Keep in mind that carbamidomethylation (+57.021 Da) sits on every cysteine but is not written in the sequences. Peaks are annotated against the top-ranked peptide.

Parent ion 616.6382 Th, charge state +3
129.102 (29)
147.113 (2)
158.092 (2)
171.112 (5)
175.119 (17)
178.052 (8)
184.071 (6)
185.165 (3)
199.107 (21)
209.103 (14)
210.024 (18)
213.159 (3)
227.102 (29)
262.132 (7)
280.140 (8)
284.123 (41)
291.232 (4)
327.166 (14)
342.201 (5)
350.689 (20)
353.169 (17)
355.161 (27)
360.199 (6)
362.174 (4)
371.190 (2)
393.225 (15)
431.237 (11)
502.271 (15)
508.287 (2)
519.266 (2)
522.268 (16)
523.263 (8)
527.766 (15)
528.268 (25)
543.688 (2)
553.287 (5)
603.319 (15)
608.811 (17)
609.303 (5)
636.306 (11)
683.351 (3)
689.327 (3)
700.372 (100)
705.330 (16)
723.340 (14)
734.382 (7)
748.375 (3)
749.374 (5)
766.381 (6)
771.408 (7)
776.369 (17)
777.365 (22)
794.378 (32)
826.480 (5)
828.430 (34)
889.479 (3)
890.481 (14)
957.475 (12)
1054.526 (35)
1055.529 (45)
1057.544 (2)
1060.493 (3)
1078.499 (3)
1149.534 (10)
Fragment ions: y1-NH3 158.092, PT-CO internal 171.112, y1 175.119, PT internal 199.107, b2 209.103, PE internal 227.102, b3-H2O 262.132, b3 280.140, PEG internal 284.123, GAPT internal 327.166, y8(2+) 350.689, b7-H2O(2+) 353.169, APEG internal 355.161, y4 360.199, b7(2+) 362.174, b4 393.225, y5 431.237, y6 502.271, b5 522.268, y12(2+) 527.766, y7 603.319, b6 636.306, y8-NH3 683.351, y8 700.372, b7-H2O 705.330, b7 723.340, a8 766.381, y9 771.408, b8-H2O 776.369, b8 794.378, y10 828.430, y11 957.475, y12 1054.526, y12 iso1 1055.529
Proposed sequence: HAALENSAPEGAPTAAGGAR
Reliability: 99%
Matched intensity: 74%
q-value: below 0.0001
Organism: Amycolatopsis mediterranei
Measured neutral mass: 1846.893 Da

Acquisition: Biological source: Amycolatopsis mediterranei S699. Conditions of this sample: material: cells. Digestion was done with trypsin. Source instrument: Q Exactive.